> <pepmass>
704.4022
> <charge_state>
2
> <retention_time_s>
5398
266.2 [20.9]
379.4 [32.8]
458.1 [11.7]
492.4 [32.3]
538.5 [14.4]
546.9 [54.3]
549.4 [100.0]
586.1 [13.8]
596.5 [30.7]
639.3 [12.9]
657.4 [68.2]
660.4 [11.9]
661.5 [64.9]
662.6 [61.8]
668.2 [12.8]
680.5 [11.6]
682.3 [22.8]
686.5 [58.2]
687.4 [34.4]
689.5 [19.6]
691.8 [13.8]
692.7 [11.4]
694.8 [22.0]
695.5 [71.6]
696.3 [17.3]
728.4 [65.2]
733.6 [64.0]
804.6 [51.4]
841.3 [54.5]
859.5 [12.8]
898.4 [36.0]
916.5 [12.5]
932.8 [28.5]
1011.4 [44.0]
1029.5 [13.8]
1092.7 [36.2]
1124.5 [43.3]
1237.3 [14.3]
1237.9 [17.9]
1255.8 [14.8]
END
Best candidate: ESVC[Carbamidomethyl]QAALGLILK[Label:13C(6)], firm, 99%
Bonds covered: 11 of 12 | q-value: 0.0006 | Source protein: Methylcrotonoyl-CoA carboxylase subunit alpha, mitochondrial (Mccc1, Q99MR8) | Position in protein: 502-514 | Organism: Mus musculus | Residues whose order the peaks leave open: E1-S2
Annotated peaks: y5 549.4, parent-H2O^2 695.5, b6-H2O 657.4, b7-H2O 728.4, y7 733.6, y6 662.6, y10^2 546.9, y8 804.6, y10 1092.7, y3 379.4, y4 492.4, y11^2 596.5, y9 932.8, y2 266.2, parent-NH3^2 696.3, b12 1255.8, b10 1029.5, b8 859.5, b9 916.5

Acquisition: The sample material stems from Mus musculus. Sample details: strain: TtT/GF; material: cultured cells; silac mix: vehicle (light) and SB431542 TGFβ receptor I inhibitor (heavy); fraction: fraction 22. Protease: trypsin. What were the spectra measured on? LTQ Orbitrap. Fragment masses are of low resolution, good to about 0.5 m/z.